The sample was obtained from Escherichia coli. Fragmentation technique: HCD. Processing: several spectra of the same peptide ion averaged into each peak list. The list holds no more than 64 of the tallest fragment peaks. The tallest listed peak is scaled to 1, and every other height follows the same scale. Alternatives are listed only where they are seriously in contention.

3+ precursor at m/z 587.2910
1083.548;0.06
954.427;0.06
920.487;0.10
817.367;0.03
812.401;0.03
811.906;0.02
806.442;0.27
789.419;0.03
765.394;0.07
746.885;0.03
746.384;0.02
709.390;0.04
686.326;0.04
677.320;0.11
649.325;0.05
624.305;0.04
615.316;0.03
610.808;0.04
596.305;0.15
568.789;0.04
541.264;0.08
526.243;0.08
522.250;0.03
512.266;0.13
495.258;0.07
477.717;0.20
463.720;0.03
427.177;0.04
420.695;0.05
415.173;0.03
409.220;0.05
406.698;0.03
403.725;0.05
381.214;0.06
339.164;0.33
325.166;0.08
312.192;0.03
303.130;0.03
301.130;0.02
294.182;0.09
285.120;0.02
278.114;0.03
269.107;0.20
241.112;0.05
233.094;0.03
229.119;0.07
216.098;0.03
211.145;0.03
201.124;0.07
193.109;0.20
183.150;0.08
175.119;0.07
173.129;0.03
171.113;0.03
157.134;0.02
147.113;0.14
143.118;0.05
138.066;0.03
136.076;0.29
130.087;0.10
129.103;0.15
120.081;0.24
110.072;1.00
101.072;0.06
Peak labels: {"y1": 147.113, "y2": 294.182, "y3": 381.214, "y4": 495.258, "y5": 596.305, "y6": 709.390, "y7": 806.442, "y7++": 403.725, "y8": 920.487, "y9": 1083.548, "y10++": 610.808, "y13++": 746.384, "y14++": 811.906, "b2": 269.107, "b4": 427.177, "b6": 677.320, "b6++": 339.164, "b7++": 420.695, "b8": 954.427, "b8++": 477.717, "b9++": 526.243, "y1-H2O": 129.103, "y1-NH3": 130.087, "y7-NH3": 789.419, "b5-H2O": 522.250, "b11-H2O++": 624.305, "a2": 241.112, "a6": 649.325, "int GL-CO": 143.118, "int GL": 171.113, "int PI-CO": 183.150, "int PI": 211.145, "int TN": 216.098, "int MT": 233.094, "int YN": 278.114, "int TNS-H2O": 285.120, "int HY": 301.130, "int TNS": 303.130, "int PIT": 312.192, "int TGLH": 409.220, "int HYN": 415.173, "immonium H": 110.072, "immonium F": 120.081, "immonium Y": 136.076, "y13++ 13C": 746.885, "y14++ 13C": 812.401}
Best candidate: HMTGLHYNPITNSFK, confident, 99%
Modified residues: none | Elemental formula: C79H118N22O22S | Monoisotopic mass: 1758.8512 Da | Intensity explained: 81% | Residues the ladder does not order: T3-G4